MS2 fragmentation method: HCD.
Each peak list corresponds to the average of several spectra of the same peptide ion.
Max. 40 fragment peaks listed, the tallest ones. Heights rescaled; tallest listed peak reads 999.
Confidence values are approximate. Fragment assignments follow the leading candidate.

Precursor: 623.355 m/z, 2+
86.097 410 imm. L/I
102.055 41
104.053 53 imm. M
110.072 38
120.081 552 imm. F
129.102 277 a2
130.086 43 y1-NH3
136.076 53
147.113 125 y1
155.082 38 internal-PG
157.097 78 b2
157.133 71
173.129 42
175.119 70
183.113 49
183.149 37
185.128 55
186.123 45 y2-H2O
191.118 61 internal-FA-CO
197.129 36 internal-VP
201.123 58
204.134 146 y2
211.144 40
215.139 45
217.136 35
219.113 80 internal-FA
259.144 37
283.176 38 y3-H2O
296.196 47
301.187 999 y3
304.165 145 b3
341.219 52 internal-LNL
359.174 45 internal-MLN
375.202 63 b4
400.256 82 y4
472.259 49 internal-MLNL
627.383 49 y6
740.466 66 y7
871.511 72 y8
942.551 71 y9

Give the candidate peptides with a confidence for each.
GVFAMLNLVPGK
Posterior probability: 99%
Other contenders: none in contention

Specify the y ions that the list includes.
y1, y2, y3, y4, y6, y7, y8 and y9.

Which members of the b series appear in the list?
b2, b3 and b4.